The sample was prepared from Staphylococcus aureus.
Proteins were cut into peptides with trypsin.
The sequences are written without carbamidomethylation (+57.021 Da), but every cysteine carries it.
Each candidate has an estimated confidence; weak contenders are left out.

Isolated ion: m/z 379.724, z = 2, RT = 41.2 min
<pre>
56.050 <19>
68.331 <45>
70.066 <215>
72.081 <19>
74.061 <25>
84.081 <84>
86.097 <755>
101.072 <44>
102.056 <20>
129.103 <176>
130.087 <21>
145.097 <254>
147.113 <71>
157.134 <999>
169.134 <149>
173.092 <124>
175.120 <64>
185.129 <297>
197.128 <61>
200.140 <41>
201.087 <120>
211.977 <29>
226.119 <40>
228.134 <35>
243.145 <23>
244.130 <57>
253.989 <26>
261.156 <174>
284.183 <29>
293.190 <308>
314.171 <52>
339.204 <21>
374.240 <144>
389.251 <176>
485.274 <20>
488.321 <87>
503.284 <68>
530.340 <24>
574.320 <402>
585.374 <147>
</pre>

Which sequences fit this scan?
ALAELNK
Reliability: 90%
Runners-up: AIAEINK (confidence 5%)
These differ only by I and L, which have the same mass.

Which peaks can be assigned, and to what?
157.134 [a2]; 86.097 [immonium L/I]; 574.320 [y5]; 185.129 [b2]; 129.103 [y1-H2O]; 261.156 [y2]; 374.240 [y3]; 173.092 [internal AE-CO]; 201.087 [internal AE]; 84.081 [immonium K-NH3]; 147.113 [y1]; 503.284 [y4]; 244.130 [y2-NH3]; 314.171 [internal LAE]; 200.140 [internal LN-CO]; 228.134 [internal LN]; 243.145 [y2-H2O]; 130.087 [y1-NH3]; 102.056 [immonium E]; 485.274 [y4-H2O]